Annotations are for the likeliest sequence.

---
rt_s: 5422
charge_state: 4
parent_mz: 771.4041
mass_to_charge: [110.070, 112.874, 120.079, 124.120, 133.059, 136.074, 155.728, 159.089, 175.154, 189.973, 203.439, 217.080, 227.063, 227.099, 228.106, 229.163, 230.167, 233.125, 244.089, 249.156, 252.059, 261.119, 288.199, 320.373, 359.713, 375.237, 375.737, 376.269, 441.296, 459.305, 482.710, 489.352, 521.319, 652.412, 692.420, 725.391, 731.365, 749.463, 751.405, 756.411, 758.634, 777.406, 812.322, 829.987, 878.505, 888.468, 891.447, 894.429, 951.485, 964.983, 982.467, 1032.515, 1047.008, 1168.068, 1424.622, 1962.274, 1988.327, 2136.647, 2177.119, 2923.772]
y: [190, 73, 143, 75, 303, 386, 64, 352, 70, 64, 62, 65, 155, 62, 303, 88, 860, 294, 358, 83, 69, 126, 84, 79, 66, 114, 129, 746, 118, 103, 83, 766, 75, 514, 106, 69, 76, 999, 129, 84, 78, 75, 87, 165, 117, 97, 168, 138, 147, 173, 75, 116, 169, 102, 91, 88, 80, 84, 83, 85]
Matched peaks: y1 at 376.269; y2 at 489.352; y3 at 652.412; y4 at 749.463; y4(2+) at 375.237; y5 at 878.505; y9(2+) at 829.987; b2 at 244.089; b5 at 888.468; b9 at 1424.622; b10(2+) at 891.447; b11(2+) at 964.983; y13-H2O at 2177.119; b2-NH3 at 227.063; internal EP at 227.099; internal PY-CO at 233.125; internal PY at 261.119; internal TK[TMT6plex]-H2O at 441.296; internal TK[TMT6plex] at 459.305; internal K[TMT6plex]Y at 521.319; internal EEDK[TMT6plex] at 731.365; internal TK[TMT6plex]YE at 751.405; immonium F at 120.079; immonium Y at 136.074; immonium W at 159.089; whole tag at 230.167
Best hit: DQWTK[TMT6plex]YEEDK[TMT6plex]FYLEPYLK[TMT6plex] (confidence 99%)
Chemical formula: C138[13C]12H219N26[15N]3O40; Mass error: -14.1 ppm; Bonds covered: 10 of 17; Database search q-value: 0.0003; Source protein: Cytochrome b-c1 complex subunit 7 (Uqcrb, Q9D855); Position in protein: 79-96; Protein's organism: Mus musculus; Order not fixed by the main ion series: D1-Q2, W3-K5, Y6-D9, Y12-L13

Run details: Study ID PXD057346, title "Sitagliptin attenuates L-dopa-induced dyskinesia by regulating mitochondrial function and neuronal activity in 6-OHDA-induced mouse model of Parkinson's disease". The sample was obtained from Mus musculus. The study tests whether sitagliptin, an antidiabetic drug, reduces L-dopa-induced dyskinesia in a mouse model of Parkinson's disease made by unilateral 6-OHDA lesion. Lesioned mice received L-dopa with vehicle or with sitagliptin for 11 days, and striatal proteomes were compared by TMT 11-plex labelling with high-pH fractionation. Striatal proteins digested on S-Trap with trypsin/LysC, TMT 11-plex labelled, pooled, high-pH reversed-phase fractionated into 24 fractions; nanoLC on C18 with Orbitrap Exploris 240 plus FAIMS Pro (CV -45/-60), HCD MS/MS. Conditions of this sample: run type: fraction series; material: striatum; mixed conditions: vehicle + L-dopa and sitagliptin + L-dopa; fraction: fraction 09. The digestion used trypsin. Mass spectrometer Orbitrap Exploris 240, fragmentation HCD.